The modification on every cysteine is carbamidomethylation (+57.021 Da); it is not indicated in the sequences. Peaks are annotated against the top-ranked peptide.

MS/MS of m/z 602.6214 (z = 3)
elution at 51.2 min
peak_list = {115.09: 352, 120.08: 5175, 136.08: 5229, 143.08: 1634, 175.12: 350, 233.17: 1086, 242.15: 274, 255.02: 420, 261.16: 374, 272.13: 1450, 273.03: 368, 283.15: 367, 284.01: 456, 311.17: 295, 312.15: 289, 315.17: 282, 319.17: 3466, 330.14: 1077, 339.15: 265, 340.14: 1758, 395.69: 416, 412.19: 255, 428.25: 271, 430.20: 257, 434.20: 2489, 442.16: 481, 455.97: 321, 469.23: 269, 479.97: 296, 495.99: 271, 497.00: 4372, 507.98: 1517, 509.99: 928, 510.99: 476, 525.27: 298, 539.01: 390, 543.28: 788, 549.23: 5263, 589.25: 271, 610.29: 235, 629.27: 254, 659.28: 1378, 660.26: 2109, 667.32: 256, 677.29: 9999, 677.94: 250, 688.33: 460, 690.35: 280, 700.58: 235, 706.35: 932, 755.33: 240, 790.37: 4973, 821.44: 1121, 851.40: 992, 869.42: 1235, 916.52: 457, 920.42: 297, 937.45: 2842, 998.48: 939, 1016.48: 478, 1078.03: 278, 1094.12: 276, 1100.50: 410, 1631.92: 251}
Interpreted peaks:
mz,ion
175.12,y1
319.17,y3
434.20,y4
549.23,y5
677.29,y6
339.15,y6(2+)
790.37,y7
395.69,y7(2+)
937.45,y8
469.23,y8(2+)
1100.50,y9
428.25,b5
543.28,b6
706.35,b7
869.42,b8
1016.48,b9
659.28,y6-H2O
660.26,y6-NH3
330.14,y6-H2O(2+)
920.42,y8-NH3
311.17,b4-H2O
525.27,b6-H2O
688.33,b7-H2O
851.40,b8-H2O
998.48,b9-H2O
233.17,internal FI-CO
242.15,internal IQ
261.16,internal FI
315.17,internal GSAV
442.16,internal DYY
120.08,imm(F)
136.08,imm(Y)
Peptide call: LGSAVDYYFIQDDGSR
Confidence in the match: very strong, 99%
Mods: none
Molecular formula: C80H116N20O28
Protein's organism: Homo sapiens

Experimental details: Organism(s): Homo sapiens. The enzyme used for digestion was trypsin. Fragmentation method: HCD.